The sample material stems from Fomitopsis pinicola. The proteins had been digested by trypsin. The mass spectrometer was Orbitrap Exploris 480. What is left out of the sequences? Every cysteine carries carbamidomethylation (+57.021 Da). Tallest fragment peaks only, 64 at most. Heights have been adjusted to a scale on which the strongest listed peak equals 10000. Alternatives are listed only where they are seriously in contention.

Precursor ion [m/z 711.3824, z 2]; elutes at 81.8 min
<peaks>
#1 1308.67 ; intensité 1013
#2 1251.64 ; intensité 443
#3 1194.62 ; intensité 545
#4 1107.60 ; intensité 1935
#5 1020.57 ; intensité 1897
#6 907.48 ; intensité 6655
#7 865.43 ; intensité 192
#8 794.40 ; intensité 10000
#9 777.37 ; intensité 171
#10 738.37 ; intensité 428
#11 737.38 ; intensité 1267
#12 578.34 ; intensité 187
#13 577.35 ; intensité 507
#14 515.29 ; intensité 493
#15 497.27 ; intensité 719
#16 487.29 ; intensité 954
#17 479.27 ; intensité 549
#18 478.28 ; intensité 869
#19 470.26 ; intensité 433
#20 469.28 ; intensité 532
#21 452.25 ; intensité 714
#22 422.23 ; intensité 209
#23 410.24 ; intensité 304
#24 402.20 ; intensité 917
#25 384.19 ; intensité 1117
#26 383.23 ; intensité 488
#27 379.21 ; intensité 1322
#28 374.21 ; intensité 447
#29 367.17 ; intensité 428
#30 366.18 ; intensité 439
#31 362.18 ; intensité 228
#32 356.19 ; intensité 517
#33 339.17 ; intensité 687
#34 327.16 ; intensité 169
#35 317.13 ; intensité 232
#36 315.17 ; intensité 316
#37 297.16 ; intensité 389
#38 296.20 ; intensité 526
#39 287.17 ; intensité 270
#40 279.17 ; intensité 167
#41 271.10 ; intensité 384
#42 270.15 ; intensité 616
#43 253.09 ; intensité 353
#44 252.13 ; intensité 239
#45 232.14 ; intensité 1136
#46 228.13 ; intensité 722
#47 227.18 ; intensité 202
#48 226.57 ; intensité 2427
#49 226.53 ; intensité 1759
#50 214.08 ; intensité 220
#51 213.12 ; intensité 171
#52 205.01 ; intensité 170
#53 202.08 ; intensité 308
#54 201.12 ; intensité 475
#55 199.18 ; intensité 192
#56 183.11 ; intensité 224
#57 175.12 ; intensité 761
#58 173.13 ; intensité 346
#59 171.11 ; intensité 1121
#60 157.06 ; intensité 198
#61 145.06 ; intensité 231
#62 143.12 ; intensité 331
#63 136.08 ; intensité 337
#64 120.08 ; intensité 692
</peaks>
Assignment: LGGSSLLGCVVFGR
Confidence: very strong, 99%
Modified residues: only the fixed ones
Chemical formula: C62H104N18O18S
Error: +0.4 ppm
Bonds covered: 13 of 13
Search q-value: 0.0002
Observed mass: 1420.750 Da
Assigned peaks:
120.08 imm(F)
143.12 a2
145.06 internal GS
171.11 b2
173.13 internal SL-CO
175.12 y1
183.11 internal SL-H2O
199.18 internal LL-CO
201.12 internal SL
202.08 internal GGS
227.18 internal LL
228.13 b3
232.14 y2
287.17 a4
297.16 b4-H2O
315.17 b4
317.13 internal GCV
362.18 y3-NH3
374.21 a5
379.21 y3
384.19 b5-H2O
402.20 b5
478.28 y4
487.29 a6
497.27 b6-H2O
515.29 b6
577.35 y5
737.38 y6
777.37 y7-NH3
794.40 y7
907.48 y8
1020.57 y9
1107.60 y10
1194.62 y11
1251.64 y12
1308.67 y13